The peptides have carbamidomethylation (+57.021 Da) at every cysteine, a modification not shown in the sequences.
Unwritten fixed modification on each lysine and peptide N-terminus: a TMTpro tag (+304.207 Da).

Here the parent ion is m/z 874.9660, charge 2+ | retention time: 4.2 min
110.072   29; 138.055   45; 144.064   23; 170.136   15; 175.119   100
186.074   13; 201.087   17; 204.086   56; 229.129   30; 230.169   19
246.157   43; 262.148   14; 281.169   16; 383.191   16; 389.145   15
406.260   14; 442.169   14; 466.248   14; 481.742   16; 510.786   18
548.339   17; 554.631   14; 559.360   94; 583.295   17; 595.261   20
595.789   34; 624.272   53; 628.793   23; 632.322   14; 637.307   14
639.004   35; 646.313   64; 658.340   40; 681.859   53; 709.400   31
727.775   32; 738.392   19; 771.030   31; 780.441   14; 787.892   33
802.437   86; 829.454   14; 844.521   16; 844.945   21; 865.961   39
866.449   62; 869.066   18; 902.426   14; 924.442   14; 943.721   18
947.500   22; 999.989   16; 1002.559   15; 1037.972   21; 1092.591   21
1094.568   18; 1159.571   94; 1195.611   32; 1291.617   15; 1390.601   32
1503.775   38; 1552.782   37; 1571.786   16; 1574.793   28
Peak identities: y1 (175.12) | y2 (246.16) | y5 (559.36) | y8 (947.50) | y10 (1159.57) | y11(2+) (658.34) | b4 (802.44) | b7(2+) (595.79) | b8 (1291.62) | b8(2+) (646.31) | b10 (1503.78) | b11 (1574.79) | y2-NH3 (229.13) | b8-H2O(2+) (637.31) | a1 (406.26) | precursor-H2O(2+) (865.96) | precursor-NH3(2+) (866.45) | internal DCL (389.15)
Match: ERPDCLDTVLAR 0.99
Modifications: only the fixed ones | Theoretical neutral mass: 1747.9212 Da | Explained intensity: 44% | Bonds covered: 7 of 11 | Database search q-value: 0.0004 | Species: Homo sapiens | Measured neutral mass: 1747.917 Da

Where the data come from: Derived from Homo sapiens. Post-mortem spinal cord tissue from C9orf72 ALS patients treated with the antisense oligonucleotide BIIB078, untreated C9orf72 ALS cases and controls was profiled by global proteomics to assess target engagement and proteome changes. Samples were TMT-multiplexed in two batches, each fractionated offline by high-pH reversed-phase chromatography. Recorded for this sample: run type: fraction series; material: spinal cord tissue; extract: high-pH reversed-phase peptide fraction; fraction: 57. The proteins had been digested by trypsin. Fragmentation by HCD; spectra measured on Orbitrap Astral.